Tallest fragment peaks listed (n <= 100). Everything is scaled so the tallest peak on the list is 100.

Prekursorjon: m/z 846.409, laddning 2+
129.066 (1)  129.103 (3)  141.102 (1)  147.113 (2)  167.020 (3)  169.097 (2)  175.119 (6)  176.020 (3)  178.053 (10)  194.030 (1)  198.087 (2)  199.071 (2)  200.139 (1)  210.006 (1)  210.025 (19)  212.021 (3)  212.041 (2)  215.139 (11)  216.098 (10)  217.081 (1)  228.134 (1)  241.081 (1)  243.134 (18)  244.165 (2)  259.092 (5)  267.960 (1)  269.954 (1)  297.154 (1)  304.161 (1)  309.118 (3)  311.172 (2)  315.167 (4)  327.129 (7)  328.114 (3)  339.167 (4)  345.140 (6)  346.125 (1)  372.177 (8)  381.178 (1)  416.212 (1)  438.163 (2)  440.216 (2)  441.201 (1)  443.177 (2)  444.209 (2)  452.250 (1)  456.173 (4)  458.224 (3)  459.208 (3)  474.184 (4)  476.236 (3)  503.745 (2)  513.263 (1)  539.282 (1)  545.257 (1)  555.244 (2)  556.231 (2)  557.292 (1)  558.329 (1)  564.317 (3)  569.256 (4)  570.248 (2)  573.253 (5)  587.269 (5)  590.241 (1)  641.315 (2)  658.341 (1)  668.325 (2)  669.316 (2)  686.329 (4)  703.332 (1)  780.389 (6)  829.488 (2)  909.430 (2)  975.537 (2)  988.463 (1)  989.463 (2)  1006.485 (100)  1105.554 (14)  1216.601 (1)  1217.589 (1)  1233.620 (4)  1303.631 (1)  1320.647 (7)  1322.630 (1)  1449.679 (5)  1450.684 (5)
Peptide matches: {"IEESQVPESEFIER": "confident, 99%"}
Elemental formula: C73H114N18O28 | Calculated monoisotopic mass: 1690.8050 Da | Matched intensity: 71% | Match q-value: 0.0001 | Source protein: Bifunctional arginine demethylase and lysyl-hydroxylase JMJD6 (JMJD6, Q9VD28) | Residues: 54-67 | Precursor neutral mass: 1690.803 Da
Peak assignments:
| m/z | ion |
|---|---|
| 175.119 | y1 |
| 198.087 | internal-SQ-H2O |
| 199.071 | internal-ES-H2O |
| 200.139 | internal-QV-CO |
| 215.139 | a2 |
| 216.098 | internal-SQ |
| 217.081 | internal-ES |
| 228.134 | internal-QV |
| 241.081 | internal-EE-H2O |
| 243.134 | b2 |
| 259.092 | internal-EE |
| 297.154 | internal-SQV-H2O |
| 304.161 | y2 |
| 315.167 | internal-SQV |
| 327.129 | internal-ESQ-H2O |
| 328.114 | internal-EES-H2O |
| 345.140 | internal-ESQ |
| 346.125 | internal-EES |
| 372.177 | b3 |
| 441.201 | b4-H2O |
| 443.177 | internal-PESE |
| 444.209 | internal-ESQV |
| 459.208 | b4 |
| 474.184 | internal-EESQ |
| 503.745 | y8²⁺ |
| 564.317 | y4 |
| 569.256 | b5-H2O |
| 587.269 | b5 |
| 658.341 | a6 |
| 668.325 | b6-H2O |
| 686.329 | b6 |
| 703.332 | internal-PESEFI |
| 780.389 | y6 |
| 909.430 | y7 |
| 989.463 | y8-NH3 |
| 1006.485 | y8 |
| 1105.554 | y9 |
| 1233.620 | y10 |
| 1320.647 | y11 |
| 1449.679 | y12 |
| 1450.684 | y12+i |

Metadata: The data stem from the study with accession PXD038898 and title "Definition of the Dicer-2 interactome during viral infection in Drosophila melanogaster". The sample analysed here came from Drosophila melanogaster. Experimental condition: material: whole adult flies; extract: anti-GFP immunoprecipitate. The peptides result from digestion with trypsin. For these measurements the instrument was Q Exactive.